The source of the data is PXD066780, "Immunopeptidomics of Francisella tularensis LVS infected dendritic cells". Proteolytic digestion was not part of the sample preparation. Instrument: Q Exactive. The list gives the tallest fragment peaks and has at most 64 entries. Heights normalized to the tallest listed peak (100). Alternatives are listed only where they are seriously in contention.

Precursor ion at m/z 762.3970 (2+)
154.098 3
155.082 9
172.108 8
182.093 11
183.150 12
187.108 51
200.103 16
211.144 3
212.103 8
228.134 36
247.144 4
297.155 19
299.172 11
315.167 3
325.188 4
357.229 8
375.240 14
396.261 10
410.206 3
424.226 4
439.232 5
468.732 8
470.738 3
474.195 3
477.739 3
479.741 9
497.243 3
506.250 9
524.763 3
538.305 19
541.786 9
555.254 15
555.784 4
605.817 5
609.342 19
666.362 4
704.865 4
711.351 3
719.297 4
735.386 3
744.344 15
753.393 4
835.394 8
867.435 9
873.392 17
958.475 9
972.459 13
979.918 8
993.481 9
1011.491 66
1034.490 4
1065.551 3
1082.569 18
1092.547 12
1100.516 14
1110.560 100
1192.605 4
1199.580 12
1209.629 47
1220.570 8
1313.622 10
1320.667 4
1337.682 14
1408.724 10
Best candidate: KFVYAGSNSGVVQAP, 99%
Molecular formula: C69H106N18O21
Calculated monoisotopic mass: 1522.7780 Da
Error: +1.0 ppm
Cleavages seen: 12 of 14
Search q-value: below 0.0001
Measured neutral mass: 1522.779 Da
Assigned peaks: 187.108 y2; 315.167 y3; 375.240 b3; 538.305 b4; 609.342 b5; 666.362 b6; 753.393 b7; 867.435 b8; 477.739 b9++; 1011.491 b10; 506.250 b10++; 1110.560 b11; 555.784 b11++; 1209.629 b12; 1337.682 b13; 1408.724 b14; 704.865 b14++; 297.155 y3-H2O; 357.229 b3-H2O; 735.386 b7-H2O; 468.732 b9-H2O++; 993.481 b10-H2O; 497.243 b10-H2O++; 1092.547 b11-H2O; 1192.605 b12-NH3; 1320.667 b13-NH3; 1082.569 a11; 172.108 internal QA-CO; 200.103 internal QA; 228.134 internal VQ; 247.144 internal FV; 299.172 internal VQA; 410.206 internal FVY